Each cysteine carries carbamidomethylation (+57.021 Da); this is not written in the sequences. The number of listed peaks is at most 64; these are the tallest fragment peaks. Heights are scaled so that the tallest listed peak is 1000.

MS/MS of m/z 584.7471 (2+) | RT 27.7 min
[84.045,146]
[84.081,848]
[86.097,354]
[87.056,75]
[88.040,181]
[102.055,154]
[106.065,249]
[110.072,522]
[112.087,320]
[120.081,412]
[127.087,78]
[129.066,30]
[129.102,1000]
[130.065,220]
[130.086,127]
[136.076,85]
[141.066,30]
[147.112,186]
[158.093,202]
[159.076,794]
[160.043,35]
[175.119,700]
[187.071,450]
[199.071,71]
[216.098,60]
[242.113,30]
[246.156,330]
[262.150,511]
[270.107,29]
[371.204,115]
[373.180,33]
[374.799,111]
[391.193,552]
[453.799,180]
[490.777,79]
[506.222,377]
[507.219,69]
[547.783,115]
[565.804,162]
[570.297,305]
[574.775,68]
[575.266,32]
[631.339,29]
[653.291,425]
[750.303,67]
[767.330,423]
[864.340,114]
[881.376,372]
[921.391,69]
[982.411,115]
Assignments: {"159.08": "a2", "175.12": "y1", "391.19": "y3", "262.15": "y2", "187.07": "b2", "653.29": "y5", "767.33": "y6", "120.08": "immonium F", "506.22": "y4", "881.38": "y7", "112.09": "immonium R-NH3", "158.09": "y1-NH3", "88.04": "a1", "102.06": "immonium E", "84.05": "immonium E-H2O", "982.41": "y8", "864.34": "y7-NH3", "87.06": "immonium N", "750.30": "y6-NH3", "216.10": "int(TN)", "373.18": "y3-H2O", "270.11": "b3-H2O"}
Matches:
1. DATNNFDESR [99%]
PTMs: none | Calculated monoisotopic mass: 1167.4792 Da | Share of listed intensity explained: 54% | Bonds covered: 8 of 9 | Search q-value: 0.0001 | Precursor neutral mass: 1167.480 Da | Order taken from the database: D1-A2

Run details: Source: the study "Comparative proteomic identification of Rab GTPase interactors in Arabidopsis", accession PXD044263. In terms of species, the sample is from Arabidopsis thaliana. Conditions of this sample: strain: Col-0; material: roots; treatment: naphthyl acetic acid; dose: 5 µM; time: 3 days after treatment (17 days growth); medium: 0.3x Murashige and Skoog, 1% sucrose, liquid; extract: anti-GFP co-immunoprecipitation of crosslinked microsomes. Protein cleavage by trypsin. Instrument | Q Exactive.